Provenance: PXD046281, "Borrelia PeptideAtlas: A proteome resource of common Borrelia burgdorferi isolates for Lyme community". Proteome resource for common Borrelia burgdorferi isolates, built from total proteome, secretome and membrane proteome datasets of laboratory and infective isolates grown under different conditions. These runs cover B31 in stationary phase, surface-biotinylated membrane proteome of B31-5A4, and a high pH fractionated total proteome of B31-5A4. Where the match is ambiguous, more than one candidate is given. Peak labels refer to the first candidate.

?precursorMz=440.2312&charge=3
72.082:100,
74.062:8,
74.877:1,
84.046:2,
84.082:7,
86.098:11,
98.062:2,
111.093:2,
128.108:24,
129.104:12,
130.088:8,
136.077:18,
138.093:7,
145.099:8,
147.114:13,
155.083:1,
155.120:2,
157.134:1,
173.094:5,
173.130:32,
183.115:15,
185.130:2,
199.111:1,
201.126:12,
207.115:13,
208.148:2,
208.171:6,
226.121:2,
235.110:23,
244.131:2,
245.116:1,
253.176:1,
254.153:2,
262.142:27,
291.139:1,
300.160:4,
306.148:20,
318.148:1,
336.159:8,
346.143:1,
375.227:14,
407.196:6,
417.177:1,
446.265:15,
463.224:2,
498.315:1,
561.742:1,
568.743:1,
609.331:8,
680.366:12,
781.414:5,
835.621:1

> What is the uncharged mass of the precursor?
1317.672 Da, which is the difference m/z − 1.00728 multiplied by 3.

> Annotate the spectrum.
72.082 -> immonium V | 74.062 -> y1 2+ | 84.046 -> immonium E-H2O | 84.082 -> immonium K-NH3 | 86.098 -> immonium L/I | 129.104 -> y1-H2O | 130.088 -> y1-NH3 | 136.077 -> immonium Y | 145.099 -> int. TA-CO | 147.114 -> y1 | 155.083 -> int. TA-H2O | 157.134 -> int. AL-CO | 173.094 -> int. TA | 173.130 -> int. VT-CO | 183.115 -> int. VT-H2O | 185.130 -> int. AL | 201.126 -> int. VT | 207.115 -> int. AY-CO | 235.110 -> int. AY | 244.131 -> y2-H2O | 245.116 -> y2-NH3 | 262.142 -> y2 | 300.160 -> int. ALD | 306.148 -> int. AYA | 318.148 -> int. TAY-H2O | 336.159 -> int. TAY | 375.227 -> y3 | 407.196 -> int. TAYA | 446.265 -> y4 | 463.224 -> int. YALD | 609.331 -> y5 | 680.366 -> y6 | 781.414 -> y7

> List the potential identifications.
(ac)-E(pyro)REVTAYALDK
Confidence in the match: confident
Not ruled out: none

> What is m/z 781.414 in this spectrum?
m/z 781.414, ion y7, the last 7 residues (TAYALDK), charge 1+.

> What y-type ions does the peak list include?
y1, y2, y3, y4, y5, y6 and y7.

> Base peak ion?
m/z 72.082 = immonium V; the immonium ion of valine.

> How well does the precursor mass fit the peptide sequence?
The error is +11.6 ppm relative to the theoretical m/z of 440.2261.